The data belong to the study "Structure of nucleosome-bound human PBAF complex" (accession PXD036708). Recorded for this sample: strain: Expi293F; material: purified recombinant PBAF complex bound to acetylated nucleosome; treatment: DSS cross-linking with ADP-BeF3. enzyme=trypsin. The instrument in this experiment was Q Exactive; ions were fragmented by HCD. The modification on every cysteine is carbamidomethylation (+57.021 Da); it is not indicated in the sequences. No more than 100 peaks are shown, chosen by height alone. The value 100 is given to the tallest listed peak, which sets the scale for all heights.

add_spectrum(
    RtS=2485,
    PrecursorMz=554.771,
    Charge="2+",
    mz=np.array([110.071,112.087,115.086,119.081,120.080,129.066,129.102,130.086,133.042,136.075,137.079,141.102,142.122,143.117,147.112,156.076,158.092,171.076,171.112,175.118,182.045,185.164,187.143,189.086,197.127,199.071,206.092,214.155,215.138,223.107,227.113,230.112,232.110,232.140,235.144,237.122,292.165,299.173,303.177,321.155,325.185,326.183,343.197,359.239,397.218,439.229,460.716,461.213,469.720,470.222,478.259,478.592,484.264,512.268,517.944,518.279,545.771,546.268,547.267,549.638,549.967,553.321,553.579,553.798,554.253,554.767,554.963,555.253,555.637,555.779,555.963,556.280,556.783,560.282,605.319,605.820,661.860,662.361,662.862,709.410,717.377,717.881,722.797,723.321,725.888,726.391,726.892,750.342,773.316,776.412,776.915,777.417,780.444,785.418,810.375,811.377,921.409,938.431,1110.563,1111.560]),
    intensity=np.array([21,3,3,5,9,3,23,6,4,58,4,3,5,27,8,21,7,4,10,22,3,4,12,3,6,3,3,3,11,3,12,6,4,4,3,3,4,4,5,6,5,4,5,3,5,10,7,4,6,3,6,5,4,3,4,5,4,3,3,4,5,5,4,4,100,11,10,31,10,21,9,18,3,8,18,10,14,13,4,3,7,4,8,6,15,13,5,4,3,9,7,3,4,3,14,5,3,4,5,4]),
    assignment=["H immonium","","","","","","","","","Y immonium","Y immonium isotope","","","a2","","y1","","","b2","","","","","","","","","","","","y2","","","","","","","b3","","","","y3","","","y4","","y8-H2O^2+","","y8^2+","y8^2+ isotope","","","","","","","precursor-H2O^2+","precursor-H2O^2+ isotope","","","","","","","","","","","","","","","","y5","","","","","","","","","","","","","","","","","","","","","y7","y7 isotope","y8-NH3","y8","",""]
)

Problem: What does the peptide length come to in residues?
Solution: A total of 10 residues.

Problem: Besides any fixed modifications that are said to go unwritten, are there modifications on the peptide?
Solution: None to report.

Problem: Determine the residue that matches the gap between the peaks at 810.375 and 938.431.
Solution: A residue mass of 128.059, that of glutamine (Q), matches the observed gap of 128.056.

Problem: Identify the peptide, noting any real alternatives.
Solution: GLQSYYAVAH, probability 0.99